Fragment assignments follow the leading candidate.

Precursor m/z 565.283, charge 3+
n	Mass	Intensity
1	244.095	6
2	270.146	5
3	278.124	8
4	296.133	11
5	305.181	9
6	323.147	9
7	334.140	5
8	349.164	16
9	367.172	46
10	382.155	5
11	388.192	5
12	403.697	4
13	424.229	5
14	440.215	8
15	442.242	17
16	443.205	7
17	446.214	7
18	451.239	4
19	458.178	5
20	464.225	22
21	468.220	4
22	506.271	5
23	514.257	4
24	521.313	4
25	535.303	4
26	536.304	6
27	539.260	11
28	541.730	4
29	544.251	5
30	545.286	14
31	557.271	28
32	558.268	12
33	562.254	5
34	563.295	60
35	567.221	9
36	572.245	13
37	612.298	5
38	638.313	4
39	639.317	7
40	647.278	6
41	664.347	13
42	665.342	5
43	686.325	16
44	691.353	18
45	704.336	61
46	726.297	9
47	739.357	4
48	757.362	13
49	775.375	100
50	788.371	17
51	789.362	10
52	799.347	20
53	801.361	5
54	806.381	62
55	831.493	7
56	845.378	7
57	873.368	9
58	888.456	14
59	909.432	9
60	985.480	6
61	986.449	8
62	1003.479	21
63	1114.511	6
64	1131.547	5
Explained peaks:
y3 +TGK: 305.181
y4 +H: 442.242
y5 +D: 557.271
y6 +F: 704.336
y7 +A: 775.375
y7++: 388.192
y8 +I: 888.456
y9 +D: 1003.479
y10 +Q: 1131.547
y12++ +PV: 664.347
b3 +GHT: 296.133
b4 +A: 367.172
b5 +P: 464.225
b6 +V: 563.295
b7 +Q: 691.353
b8 +D: 806.381
b8++: 403.697
y4-H2O: 424.229
y5-H2O: 539.260
y6-H2O: 686.325
y7-H2O: 757.362
y9-H2O: 985.480
y9-NH3: 986.449
y10-NH3: 1114.511
b3-H2O: 278.124
b4-H2O: 349.164
b5-H2O: 446.214
b6-H2O: 545.286
b8-H2O: 788.371
b8-NH3: 789.362
a6: 535.303
int. QD: 244.095
int. TAP: 270.146
int. AFD: 334.140
int. PVQD: 440.215
Best match: GHTAPVQDIAFDHTGK
ID confidence: 95%
Modifications: none; Chemical formula: C74H112N22O24; Monoisotopic mass: 1692.8220 Da; Matched intensity: 77%; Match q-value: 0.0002; Neutral mass: 1692.827 Da

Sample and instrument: Sample origin: Adineta vaga. Sample details: material: whole animal soluble protein extract. The protease here was trypsin. These spectra were measured on timsTOF Pro.